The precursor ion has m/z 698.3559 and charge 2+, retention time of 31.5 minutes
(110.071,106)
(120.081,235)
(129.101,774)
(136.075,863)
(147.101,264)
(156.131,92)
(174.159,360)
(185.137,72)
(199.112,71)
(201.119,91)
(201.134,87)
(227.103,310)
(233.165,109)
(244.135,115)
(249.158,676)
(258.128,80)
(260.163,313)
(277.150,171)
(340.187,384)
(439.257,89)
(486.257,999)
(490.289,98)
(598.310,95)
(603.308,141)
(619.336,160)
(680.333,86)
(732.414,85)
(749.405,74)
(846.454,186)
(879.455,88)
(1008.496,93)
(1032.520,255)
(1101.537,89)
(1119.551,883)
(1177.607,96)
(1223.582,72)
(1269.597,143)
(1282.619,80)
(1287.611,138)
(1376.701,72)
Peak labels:
mz,ion
490.289,y4
619.336,y5 +E
732.414,y6 +L
846.454,y7 +N
1032.520,y9 +GE
1119.551,y10 +S
1282.619,y11 +Y
277.150,b2 +LY
129.101,y1-H2O
1101.537,y10-H2O
249.158,a2
136.075,Y immonium
Peptide candidates:
- LYSGENLEELTK - confident
Molecular formula: C61H98N14O23
Mass error: +3.1 ppm
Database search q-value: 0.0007
Neutral mass: 1394.697 Da

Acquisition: For digestion, trypsin was used.